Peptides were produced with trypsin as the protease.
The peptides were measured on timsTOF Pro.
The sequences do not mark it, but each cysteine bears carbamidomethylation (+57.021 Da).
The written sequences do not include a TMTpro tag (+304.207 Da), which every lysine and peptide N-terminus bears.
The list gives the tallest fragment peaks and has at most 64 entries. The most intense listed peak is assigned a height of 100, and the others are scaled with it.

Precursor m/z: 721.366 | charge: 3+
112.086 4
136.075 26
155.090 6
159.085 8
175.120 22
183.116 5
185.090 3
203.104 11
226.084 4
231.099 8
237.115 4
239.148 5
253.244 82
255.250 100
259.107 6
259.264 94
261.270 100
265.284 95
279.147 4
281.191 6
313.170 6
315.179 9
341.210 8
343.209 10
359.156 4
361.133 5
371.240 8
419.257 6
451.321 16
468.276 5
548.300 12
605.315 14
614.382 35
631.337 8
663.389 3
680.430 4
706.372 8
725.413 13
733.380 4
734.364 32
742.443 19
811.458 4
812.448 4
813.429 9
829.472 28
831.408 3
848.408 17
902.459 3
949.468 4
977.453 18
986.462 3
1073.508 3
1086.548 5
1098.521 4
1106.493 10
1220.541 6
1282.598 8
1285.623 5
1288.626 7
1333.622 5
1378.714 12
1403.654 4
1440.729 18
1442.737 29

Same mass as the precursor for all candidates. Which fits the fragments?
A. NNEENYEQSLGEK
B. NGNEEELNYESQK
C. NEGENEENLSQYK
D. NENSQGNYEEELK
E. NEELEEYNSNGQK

Select C (NEGENEENLSQYK). Matches among the b and y ions: 2 for A, 4 for B, 13 for C, 3 for D and 3 for E.

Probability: 0.99
Ion assignments: 614.382 y_2 | 734.364 b_4 | 829.472 y_4 | 136.075 immonium Y | 742.443 y_3 | 977.453 b_6 | 848.408 b_5 | 451.321 y_1 | 605.315 b_3 | 725.413 y_3-NH3 | 548.300 b_2 | 1106.493 b_7 | 706.372 a_4 | 1220.541 b_8 | 419.257 b_1 | 1333.622 b_9 | 812.448 y_4-NH3 | 811.458 y_4-H2O